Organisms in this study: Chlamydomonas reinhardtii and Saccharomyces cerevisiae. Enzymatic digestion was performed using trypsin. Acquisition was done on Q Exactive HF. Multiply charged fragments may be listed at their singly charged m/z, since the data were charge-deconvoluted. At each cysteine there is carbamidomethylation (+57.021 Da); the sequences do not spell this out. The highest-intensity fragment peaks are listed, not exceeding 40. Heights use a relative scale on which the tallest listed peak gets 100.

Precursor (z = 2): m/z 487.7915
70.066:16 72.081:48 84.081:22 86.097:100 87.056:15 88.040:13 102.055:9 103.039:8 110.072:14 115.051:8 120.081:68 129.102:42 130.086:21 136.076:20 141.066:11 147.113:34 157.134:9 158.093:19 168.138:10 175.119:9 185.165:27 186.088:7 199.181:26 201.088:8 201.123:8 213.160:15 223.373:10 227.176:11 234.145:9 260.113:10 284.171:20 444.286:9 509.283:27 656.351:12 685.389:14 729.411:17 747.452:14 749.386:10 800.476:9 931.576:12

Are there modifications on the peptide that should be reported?
Yes, it bears carbamylation on the N-terminus.

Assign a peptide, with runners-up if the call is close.
[Carbamyl]-ALTRPFVK
Probability: 85%
Also possible: none found

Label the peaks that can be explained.
70.066 (imm(P)); 72.081 (imm(V)); 84.081 (imm(K-NH3)); 86.097 (imm(L/I)); 87.056 (a1+); 115.051 (b1+); 120.081 (imm(F)); 129.102 (y1-H2O+); 130.086 (y1-NH3+); 147.113 (y1+); 729.411 (b6+); 747.452 (y6+)

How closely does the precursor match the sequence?
A theoretical m/z of 487.7927 puts the error at -2.5 ppm.

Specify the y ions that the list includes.
y1 and y6.

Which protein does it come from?
Eukaryotic translation initiation factor 3 subunit C (NIP1, P32497, Saccharomyces cerevisiae), residues 428 to 435.